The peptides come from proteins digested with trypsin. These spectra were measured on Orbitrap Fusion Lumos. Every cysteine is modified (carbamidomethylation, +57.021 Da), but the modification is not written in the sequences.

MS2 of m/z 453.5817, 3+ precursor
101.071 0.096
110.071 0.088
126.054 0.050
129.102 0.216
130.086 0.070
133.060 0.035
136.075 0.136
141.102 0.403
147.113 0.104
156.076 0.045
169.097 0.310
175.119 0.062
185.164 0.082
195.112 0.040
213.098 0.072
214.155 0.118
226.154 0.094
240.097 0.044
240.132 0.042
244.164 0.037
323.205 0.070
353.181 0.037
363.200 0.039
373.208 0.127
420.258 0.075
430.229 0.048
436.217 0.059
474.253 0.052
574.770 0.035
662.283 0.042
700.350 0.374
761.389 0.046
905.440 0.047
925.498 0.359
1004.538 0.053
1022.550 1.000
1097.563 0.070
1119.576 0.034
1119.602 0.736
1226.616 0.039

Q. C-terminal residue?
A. It is lysine (K).

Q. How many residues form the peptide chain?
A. Peptide length = 13 residues.

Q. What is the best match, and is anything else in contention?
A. APAPPPKPETPEK (secure, 98%)

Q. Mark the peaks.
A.
* 129.102 = y1-H2O+
* 130.086 = y1-NH3+
* 141.102 = a2+
* 147.113 = y1+
* 169.097 = b2+
* 195.112 = internal PP
* 226.154 = internal PK
* 240.132 = b3+
* 323.205 = internal PPK
* 363.200 = internal PAPP
* 373.208 = y3+
* 420.258 = internal PPPK
* 474.253 = y4+
* 700.350 = y6+
* 925.498 = y8+
* 1004.538 = y9-H2O+
* 1022.550 = y9+
* 1119.602 = y10+

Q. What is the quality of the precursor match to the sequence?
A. Computed m/z 453.5820, giving -0.7 ppm error.